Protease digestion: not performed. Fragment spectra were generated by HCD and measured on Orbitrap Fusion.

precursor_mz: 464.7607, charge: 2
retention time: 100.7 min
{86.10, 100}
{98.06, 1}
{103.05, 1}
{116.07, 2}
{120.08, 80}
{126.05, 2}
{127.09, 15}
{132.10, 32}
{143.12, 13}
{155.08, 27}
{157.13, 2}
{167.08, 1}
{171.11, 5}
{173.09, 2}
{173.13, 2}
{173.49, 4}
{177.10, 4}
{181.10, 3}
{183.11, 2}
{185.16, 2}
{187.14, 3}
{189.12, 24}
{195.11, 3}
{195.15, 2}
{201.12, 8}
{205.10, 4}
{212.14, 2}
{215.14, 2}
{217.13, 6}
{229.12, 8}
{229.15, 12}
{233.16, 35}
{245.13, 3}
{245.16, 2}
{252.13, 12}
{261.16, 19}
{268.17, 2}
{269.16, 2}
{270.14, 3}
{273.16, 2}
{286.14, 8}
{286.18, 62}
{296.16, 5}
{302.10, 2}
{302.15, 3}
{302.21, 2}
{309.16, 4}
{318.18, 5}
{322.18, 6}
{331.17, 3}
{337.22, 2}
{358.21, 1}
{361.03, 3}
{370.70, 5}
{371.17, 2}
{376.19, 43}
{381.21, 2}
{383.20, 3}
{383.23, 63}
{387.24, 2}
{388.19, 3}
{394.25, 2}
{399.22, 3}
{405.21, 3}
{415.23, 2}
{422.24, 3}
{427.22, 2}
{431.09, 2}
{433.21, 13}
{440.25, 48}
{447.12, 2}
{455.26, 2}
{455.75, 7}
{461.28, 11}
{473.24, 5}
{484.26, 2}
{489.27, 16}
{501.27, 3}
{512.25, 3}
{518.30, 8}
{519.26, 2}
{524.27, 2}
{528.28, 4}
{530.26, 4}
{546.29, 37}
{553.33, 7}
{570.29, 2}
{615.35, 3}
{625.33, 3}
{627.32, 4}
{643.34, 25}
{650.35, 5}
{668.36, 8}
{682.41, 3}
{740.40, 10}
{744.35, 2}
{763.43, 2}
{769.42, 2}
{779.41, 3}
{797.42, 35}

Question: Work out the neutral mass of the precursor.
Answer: By the relation M = (m/z − 1.00728) × 2, M is 927.507 Da.

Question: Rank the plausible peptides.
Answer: FLDLGPPGI
Match probability: 99%

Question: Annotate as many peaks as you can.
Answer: 132.10: y1, 189.12: y2, 286.18: y3, 383.23: y4, 440.25: y5, 553.33: y6, 668.36: y7, 261.16: b2, 376.19: b3, 489.27: b4, 546.29: b5, 643.34: b6, 740.40: b7, 797.42: b8, 171.11: y2-H2O, 268.17: y3-H2O, 650.35: y7-H2O, 763.43: y8-H2O, 528.28: b5-H2O, 625.33: b6-H2O, 779.41: b8-H2O, 233.16: a2, 461.28: a4, 518.30: a5, 615.35: a6, 769.42: a8, 455.75: parent-H2O^2, 127.09: GP-CO internal, 155.08: GP internal, 195.11: PP internal, 201.12: LD-CO internal, 229.12: LD internal, 252.13: GPP internal, 286.14: DLG internal, 309.16: GPPG internal, 383.20: DLGP internal, 86.10: immonium L/I, 120.08: immonium F

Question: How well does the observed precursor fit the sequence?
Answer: The mass error is +0.3 ppm, as the calculated m/z is 464.7606.